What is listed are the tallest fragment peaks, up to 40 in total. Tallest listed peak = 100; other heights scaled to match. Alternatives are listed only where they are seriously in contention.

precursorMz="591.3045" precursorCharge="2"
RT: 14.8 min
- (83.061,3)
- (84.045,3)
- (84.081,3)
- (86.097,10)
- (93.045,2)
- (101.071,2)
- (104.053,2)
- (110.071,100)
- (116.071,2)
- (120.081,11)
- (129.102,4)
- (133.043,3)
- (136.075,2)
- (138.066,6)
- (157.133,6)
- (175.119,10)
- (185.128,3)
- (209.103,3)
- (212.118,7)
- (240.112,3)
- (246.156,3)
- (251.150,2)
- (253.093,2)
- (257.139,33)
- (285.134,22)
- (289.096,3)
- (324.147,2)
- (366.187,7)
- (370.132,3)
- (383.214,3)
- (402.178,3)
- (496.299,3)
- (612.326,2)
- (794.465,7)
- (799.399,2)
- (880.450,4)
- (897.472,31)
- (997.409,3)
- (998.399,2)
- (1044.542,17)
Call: HFCGGALIHAR
Confidence: confident
Could also be: none found
Modifications: none | Chemical formula: C52H80N18O12S | Precursor error: +1.7 ppm | Cleavages seen: 7 of 10 | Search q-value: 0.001 | From protein: Azurocidin (AZU1, P20160) | Location: 50-60 | Protein's organism: Homo sapiens | Neutral mass: 1180.594 Da
Assigned peaks: L/I immonium 86.097 | H immonium 110.071 | F immonium 120.081 | int(AL-CO) 157.133 | y1 175.119 | int(AL) 185.128 | int(HA) 209.103 | y2 246.156 | int(IH) 251.150 | a2 257.139 | b2 285.134 | int(CGGA) 289.096 | y3-NH3 366.187 | b3-H2O 370.132 | y3 383.214 | y4 496.299 | y8 794.465 | b8 799.399 | y9-NH3 880.450 | y9 897.472 | y10 1044.542

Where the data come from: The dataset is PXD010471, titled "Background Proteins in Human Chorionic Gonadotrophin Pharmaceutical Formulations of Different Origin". Biological source: Homo sapiens. The peptides result from digestion with trypsin. The peptide ions were fragmented by HCD; the mass spectrometer was Q Exactive.